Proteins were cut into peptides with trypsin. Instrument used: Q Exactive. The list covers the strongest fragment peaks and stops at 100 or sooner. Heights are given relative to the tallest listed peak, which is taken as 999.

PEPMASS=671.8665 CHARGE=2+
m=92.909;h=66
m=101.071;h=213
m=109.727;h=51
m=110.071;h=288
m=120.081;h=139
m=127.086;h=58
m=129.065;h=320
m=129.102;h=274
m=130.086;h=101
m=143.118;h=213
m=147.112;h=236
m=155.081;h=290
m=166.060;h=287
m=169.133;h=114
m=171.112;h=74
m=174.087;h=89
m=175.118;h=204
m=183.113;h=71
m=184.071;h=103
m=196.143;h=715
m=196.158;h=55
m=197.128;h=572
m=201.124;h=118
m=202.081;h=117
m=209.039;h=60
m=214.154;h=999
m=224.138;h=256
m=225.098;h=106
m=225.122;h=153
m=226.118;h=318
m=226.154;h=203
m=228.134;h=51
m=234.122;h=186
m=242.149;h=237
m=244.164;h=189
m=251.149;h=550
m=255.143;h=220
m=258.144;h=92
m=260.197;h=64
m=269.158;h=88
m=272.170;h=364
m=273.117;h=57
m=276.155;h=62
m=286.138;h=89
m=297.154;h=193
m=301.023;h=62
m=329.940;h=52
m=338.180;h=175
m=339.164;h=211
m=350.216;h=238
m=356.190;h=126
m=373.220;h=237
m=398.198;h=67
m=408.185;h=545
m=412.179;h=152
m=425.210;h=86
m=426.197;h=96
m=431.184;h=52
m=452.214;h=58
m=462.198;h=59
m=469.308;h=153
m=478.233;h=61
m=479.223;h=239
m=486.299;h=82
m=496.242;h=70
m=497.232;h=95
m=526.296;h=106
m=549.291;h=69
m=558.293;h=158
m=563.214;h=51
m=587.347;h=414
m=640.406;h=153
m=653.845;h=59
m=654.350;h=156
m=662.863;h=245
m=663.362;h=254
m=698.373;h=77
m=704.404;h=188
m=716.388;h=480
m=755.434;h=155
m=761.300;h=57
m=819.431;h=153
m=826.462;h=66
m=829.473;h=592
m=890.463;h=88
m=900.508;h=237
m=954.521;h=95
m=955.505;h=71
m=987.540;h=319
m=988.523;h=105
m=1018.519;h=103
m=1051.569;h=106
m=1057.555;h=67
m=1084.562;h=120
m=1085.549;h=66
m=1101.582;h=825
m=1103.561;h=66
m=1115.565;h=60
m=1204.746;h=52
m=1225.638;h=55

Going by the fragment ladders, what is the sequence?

Precursor record: m/z 671.8665 | charge 2+ | neutral mass 1341.718 Da.

For the y series, read from the C-terminus and start from water plus a proton (19.018):
y1 175.118: +156.100 = R
y2 272.170: +97.052 = P
y3 373.220: +101.050 = T
y4 486.299: +113.079 = L/I
y5 587.347: +101.048 = T
y6 716.388: +129.041 = E
y7 829.473: +113.085 = L/I
y8 900.508: +71.035 = A
y9 987.540: +87.032 = S
y10 1101.582: +114.042 = N
Last y -> MH+ (whole peptide): 241.14 = a gap that fits L/I + Q (order open)

Starting from a proton (1.007), the b series reads from the N-terminus:
b2 242.149: +241.142 = a gap that fits L/I + Q (order open)
b3 356.190: +114.041 = N

Sequence with mass gaps: [241.142]NSALETLTPR. L = Leu or Ile.

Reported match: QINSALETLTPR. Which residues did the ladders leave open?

- QI: calculated 241.143, observed 241.142
Its calculated mass is 1341.725 Da, and the precursor gives 1341.718.

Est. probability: 0.99
Identified fragments:
a1 101.071
int. NS-28 174.087
y1 175.118
int. NS-18 184.071
int. NS 202.081
a2 214.154
b2-18 224.138
b2-17 225.122
int. IN 228.134
b2 242.149
y2-17 255.143
y2 272.170
int. NSA 273.117
b3-18 338.180
b3-17 339.164
b3 356.190
y3 373.220
b4-18 425.210
b4-17 426.197
y4 486.299
b5-17 497.232
y5 587.347
precursor-18^2 662.863
precursor-18^2+i 663.362
y6-18 698.373
y6 716.388
y7 829.473
y8 900.508
y9 987.540
y10-17 1084.562
y10 1101.582